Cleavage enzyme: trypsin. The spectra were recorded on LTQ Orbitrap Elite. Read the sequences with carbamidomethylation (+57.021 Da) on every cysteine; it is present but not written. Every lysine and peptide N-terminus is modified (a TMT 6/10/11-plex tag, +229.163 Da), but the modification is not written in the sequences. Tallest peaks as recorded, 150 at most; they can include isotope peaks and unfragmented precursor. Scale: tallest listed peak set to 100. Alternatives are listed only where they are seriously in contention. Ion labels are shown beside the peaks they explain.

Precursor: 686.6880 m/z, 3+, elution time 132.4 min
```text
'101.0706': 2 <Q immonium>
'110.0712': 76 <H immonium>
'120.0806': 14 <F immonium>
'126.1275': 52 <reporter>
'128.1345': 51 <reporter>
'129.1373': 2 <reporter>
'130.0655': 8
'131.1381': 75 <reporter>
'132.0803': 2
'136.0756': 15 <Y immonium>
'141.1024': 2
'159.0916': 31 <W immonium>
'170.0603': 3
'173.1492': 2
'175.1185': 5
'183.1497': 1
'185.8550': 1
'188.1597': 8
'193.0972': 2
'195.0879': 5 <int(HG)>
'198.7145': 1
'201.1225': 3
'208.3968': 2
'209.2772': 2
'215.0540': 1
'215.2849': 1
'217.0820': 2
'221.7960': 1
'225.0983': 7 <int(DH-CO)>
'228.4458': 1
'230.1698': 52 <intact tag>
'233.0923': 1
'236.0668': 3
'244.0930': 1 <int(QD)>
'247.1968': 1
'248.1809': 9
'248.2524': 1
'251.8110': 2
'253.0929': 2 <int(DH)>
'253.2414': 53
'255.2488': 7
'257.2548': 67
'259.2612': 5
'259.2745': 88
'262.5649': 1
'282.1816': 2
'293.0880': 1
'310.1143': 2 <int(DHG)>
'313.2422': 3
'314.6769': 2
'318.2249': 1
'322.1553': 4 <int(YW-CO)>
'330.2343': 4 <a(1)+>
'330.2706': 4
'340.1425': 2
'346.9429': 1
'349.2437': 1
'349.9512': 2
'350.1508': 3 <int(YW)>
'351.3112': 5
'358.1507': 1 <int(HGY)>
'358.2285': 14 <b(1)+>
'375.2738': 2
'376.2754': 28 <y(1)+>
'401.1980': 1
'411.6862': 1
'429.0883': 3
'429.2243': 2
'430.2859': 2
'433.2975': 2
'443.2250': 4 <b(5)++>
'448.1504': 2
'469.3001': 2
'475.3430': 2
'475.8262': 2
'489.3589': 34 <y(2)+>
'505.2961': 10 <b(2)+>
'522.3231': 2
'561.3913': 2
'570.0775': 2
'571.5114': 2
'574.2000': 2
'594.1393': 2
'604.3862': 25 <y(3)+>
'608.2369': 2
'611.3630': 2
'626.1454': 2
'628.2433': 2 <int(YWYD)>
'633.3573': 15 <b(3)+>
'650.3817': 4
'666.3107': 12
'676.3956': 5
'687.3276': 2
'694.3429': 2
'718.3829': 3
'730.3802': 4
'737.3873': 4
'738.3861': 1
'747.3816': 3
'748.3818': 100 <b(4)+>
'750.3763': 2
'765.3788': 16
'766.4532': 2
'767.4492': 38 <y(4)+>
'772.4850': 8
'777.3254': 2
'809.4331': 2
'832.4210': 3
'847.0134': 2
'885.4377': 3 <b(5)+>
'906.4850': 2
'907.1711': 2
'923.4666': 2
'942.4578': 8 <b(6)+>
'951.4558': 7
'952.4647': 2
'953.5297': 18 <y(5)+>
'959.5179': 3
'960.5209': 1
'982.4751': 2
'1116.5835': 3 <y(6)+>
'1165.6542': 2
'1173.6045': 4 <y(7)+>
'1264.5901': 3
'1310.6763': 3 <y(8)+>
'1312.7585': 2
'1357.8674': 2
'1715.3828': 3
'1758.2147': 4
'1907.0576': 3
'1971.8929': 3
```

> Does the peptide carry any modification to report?
No reportable modification.

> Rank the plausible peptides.
QFQDHGYWYDLK, 0.99

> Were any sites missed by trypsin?
No site was missed.

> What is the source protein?
Dynein axonemal heavy chain 7 (MGAL_10B016039, A0A8B6FCI2), residues 2039 to 2050.

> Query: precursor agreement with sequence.
The theoretical value, m/z 686.6877, yields a relative error of +0.4 ppm.